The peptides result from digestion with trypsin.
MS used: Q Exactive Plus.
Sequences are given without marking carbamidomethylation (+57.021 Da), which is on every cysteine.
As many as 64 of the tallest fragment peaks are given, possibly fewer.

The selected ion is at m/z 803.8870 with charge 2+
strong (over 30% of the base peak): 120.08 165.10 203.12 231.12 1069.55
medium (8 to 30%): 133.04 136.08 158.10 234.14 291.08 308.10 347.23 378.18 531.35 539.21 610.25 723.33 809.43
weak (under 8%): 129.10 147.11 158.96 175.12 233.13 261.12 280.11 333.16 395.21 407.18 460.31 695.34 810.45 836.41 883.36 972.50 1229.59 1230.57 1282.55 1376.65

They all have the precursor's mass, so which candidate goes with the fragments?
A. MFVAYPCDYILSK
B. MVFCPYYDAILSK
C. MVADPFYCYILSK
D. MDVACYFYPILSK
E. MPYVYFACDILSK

Option B: MVFCPYYDAILSK.

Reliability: very high
Fragment annotation: 147.11 -> y(1) +K, 234.14 -> y(2) +S, 347.23 -> y(3) +L, 460.31 -> y(4) +I, 531.35 -> y(5) +A, 809.43 -> y(7) +YD, 972.50 -> y(8) +Y, 1069.55 -> y(9) +P, 1229.59 -> y(10) +C, 1376.65 -> y(11) +F, 231.12 -> b(2) +MV, 378.18 -> b(3) +F, 129.10 -> y(1)-H2O, 203.12 -> a(2), 233.13 -> int PY-CO, 261.12 -> int PY, 280.11 -> int FC-CO, 308.10 -> int FC, 407.18 -> int VFC, 539.21 -> int PYYD, 610.25 -> int PYYDA, 723.33 -> int PYYDAI, 120.08 -> imm(F), 133.04 -> imm(C(cam)), 136.08 -> imm(Y)